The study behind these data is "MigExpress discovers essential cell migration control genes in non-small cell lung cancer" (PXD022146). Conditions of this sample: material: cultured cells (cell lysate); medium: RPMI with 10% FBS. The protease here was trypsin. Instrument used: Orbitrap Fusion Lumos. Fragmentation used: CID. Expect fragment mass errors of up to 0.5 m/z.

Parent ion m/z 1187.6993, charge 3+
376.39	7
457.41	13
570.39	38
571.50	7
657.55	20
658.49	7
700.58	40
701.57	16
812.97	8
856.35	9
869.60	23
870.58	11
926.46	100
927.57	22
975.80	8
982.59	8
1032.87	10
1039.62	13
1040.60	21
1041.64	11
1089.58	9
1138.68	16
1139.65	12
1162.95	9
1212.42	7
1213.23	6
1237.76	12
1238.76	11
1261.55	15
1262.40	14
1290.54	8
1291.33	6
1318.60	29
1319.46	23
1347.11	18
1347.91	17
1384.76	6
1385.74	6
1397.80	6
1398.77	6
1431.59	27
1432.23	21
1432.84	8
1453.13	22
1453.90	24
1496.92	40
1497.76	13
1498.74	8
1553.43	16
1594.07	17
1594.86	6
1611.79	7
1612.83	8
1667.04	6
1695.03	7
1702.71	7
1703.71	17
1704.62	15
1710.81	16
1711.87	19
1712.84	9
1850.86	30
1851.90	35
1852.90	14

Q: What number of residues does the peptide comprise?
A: 26 residues in total.

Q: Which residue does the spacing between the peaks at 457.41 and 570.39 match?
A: It works out to 112.98, which fits leucine or isoleucine (L/I) (residue mass 113.08).

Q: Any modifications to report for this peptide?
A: Yes, a TMT 6/10/11-plex tag on the N-terminus, a TMT 6/10/11-plex tag on K19 and a TMT 6/10/11-plex tag on K26.

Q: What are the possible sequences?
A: [TMT6plex]-NLISPDLGVVFLNVPENLK[TMT6plex]NPEPNIK[TMT6plex] - secure, 99%

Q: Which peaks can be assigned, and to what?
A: 376.39 = y1 | 457.41 = b2 | 570.39 = b3 | 571.50 = b3 13C | 657.55 = b4 | 658.49 = b4 13C | 700.58 = y4 | 701.57 = y4 13C | 812.97 = y10 2+ | 856.35 = b14 2+ | 869.60 = b6 | 870.58 = b6 13C | 926.46 = y6 | 927.57 = y6 13C | 975.80 = y13 2+ | 982.59 = b7 | 1032.87 = y14 2+ | 1039.62 = b8 | 1040.60 = y7 | 1041.64 = y7 13C | 1089.58 = y15 2+ | 1138.68 = b9 | 1139.65 = b9 13C | 1162.95 = y16 2+ | 1212.42 = y17 2+ | 1237.76 = b10 | 1238.76 = b10 13C | 1261.55 = b19 2+ or y18 2+ | 1290.54 = y19 2+ | 1318.60 = b20 2+ | 1347.11 = y20 2+ | 1384.76 = b11 | 1385.74 = b11 13C | 1397.80 = y8 | 1398.77 = y8 13C | 1431.59 = b22 2+ | 1453.13 = y22 2+ | 1611.79 = b13 | 1612.83 = b13 13C | 1710.81 = b14 | 1711.87 = b14 13C | 1850.86 = y12 | 1851.90 = y12 13C

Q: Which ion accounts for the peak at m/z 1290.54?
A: m/z 1290.54 is y19 2+: the last 19 residues (GVVFLNVPENLKNPEPNIK), charge 2+.

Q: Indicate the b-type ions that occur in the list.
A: b2, b3, b4, b6, b7, b8, b9, b10, b11, b13, b14, b20 and b22.

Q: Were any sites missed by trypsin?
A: Yes, 1: after K19.